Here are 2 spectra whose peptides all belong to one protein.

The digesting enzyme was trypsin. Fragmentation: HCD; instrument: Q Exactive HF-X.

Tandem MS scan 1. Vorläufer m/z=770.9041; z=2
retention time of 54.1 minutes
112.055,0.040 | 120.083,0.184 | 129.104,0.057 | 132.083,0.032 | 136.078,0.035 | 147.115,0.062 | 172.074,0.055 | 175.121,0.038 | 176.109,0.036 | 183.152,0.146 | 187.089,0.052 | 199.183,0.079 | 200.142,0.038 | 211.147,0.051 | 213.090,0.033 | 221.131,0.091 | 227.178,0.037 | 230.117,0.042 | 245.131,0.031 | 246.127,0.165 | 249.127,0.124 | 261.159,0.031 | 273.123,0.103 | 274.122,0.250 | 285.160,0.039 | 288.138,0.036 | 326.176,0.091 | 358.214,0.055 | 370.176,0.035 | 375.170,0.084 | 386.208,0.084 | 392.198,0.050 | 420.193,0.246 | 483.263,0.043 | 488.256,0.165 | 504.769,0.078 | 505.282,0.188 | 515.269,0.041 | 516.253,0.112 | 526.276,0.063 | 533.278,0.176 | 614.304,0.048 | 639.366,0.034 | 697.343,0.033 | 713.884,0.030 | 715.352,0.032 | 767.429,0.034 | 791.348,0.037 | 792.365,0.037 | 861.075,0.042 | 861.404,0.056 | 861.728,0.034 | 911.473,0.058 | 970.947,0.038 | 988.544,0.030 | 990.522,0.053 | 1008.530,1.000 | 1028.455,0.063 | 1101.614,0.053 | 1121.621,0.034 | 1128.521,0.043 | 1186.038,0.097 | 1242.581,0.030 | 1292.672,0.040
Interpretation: FTGNIPGSGALMTFK [99%]
Fragment ions:
y1 +K 147.115
y4 +MTF 526.276
y5 +L 639.366
y7 +GA 767.429
y9 +GS 911.473
y10 +P 1008.530
y10++ 504.769
y11 +I 1121.621
y13 +GN 1292.672
b2 +FT 249.127
b4 +GN 420.193
b5 +I 533.278
y1-H2O 129.104
y10-H2O 990.522
b3-H2O 288.138
b5-H2O 515.269
b5-NH3 516.253
a2 221.131
a4 392.198
a5 505.282
int GN 172.074
int IP-CO 183.152
int IP 211.147
int TGN 273.123
int GNI 285.160
int PGSGA 370.176
int TGNI 386.208
int PGSGAL 483.263
imm. F 120.083

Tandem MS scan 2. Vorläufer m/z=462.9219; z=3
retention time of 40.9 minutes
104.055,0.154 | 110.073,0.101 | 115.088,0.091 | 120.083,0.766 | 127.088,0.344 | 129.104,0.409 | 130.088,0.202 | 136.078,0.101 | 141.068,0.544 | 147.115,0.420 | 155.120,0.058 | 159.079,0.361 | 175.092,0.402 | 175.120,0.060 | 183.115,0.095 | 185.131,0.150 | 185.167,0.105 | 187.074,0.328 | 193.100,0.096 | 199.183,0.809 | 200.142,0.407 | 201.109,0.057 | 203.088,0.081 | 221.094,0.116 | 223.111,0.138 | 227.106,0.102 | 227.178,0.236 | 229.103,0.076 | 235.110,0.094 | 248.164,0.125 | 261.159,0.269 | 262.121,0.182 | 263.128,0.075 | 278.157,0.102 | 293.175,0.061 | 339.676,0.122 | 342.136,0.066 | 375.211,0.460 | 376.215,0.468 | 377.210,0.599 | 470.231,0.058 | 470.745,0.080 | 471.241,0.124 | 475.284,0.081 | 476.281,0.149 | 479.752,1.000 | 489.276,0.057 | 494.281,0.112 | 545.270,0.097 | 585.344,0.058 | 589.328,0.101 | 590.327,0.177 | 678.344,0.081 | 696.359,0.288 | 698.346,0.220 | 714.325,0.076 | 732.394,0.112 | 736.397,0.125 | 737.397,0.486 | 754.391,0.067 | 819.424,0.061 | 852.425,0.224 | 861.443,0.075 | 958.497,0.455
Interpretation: LLAMPEDKLDNK [99%]
Fragment ions:
y1 +K 147.115
y2 +N 261.159
y4 +LD 489.276
y6 +DK 732.394
y7 +E 861.443
y8 +P 958.497
y8++ 479.752
y9++ +M 545.270
b2 +LL 227.178
y1-H2O 129.104
y1-NH3 130.088
y8-H2O++ 470.745
y8-NH3++ 471.241
a2 199.183
int PED 342.136
int PEDK 470.231
int PEDKLD 698.346
imm. M 104.055

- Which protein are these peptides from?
  Oleate hydratase (RAK27_11635, A0AAW9K542, Carnobacterium maltaromaticum).

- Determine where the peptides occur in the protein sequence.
  LLAMPEDKLDNK (179-190), FTGNIPGSGALMTFK (385-399).

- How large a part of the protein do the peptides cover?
  Coverage: 27 of 566 residues, 5%.